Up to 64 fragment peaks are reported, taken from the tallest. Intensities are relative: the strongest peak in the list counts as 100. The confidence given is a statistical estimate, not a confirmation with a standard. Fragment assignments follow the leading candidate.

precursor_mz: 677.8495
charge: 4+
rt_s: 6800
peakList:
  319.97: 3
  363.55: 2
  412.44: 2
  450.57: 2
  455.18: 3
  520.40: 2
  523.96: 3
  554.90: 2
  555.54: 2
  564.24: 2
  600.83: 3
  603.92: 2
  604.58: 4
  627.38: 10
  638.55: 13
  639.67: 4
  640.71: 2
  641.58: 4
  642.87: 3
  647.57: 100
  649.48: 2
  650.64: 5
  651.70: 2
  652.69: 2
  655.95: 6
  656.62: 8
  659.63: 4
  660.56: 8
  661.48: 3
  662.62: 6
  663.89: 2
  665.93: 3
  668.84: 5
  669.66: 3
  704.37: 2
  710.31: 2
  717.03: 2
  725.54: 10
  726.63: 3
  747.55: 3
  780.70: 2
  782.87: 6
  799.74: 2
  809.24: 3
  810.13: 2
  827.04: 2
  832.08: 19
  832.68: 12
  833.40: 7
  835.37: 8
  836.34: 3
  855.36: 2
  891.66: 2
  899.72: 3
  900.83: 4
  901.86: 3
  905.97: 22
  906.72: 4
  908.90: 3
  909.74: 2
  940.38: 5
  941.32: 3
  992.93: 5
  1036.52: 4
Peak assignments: 638.55 [y6]; 725.54 [y7]; 832.08 [b15²⁺]; 905.97 [b16²⁺]; 835.37 [b8-H2O]; 639.67 [y6 13C]; 726.63 [y7 13C]; 836.34 [b8-H2O 13C]
Candidate sequences: {"ALEATTEHIRQELAVFC[Propionamide]SPEPPAK": "40%"}

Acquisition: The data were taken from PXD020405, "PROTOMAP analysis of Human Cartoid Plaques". Sample organism: Homo sapiens. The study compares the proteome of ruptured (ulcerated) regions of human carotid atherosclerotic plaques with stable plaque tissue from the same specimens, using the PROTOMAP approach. Recorded for this sample: material: carotid atherosclerotic plaque tissue; clinical group: carotid atherosclerosis; method: SDS-PAGE in-gel tryptic digest, label-free LC-MS/MS; fraction: gel band 2. The sample was digested using trypsin. Fragmentation = CID. Fragment tolerance: 0.5 m/z.